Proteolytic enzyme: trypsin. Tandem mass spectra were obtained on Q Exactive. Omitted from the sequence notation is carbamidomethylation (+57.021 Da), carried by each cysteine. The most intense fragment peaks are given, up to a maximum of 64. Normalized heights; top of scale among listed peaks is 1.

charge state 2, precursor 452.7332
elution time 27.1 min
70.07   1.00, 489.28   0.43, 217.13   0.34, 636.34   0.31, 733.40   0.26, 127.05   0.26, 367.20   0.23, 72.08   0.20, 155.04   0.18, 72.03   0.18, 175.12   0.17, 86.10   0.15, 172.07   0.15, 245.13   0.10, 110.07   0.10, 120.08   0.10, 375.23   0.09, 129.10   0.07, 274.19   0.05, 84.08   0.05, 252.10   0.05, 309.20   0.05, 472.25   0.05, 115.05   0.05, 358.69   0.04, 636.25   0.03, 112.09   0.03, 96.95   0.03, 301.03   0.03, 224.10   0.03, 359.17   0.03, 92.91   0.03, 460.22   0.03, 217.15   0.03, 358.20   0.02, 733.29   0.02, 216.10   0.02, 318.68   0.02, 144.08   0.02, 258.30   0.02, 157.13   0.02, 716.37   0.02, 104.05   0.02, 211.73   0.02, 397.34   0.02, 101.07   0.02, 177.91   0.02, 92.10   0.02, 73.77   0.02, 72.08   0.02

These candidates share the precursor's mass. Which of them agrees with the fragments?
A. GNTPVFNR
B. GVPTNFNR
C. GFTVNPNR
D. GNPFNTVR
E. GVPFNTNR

The peptide is GNPFNTVR (D). Ion types: b and y; matched: 4 for A, 1 for B, 1 for C, 9 for D and 1 for E.

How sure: 99%
Assigned peaks:
175.12	y1
274.19	y2
375.23	y3
489.28	y4
636.34	y5
318.68	y5++
733.40	y6
367.20	y6++
172.07	b2
472.25	y4-NH3
716.37	y6-NH3
358.69	y6-NH3++
155.04	b2-NH3
252.10	b3-NH3
144.08	a2
216.10	int NT
217.13	int PF-CO
245.13	int PF
359.17	int NPF
460.22	int PFNT
70.07	imm(P)
72.08	imm(V)
112.09	imm(R-NH3)
120.08	imm(F)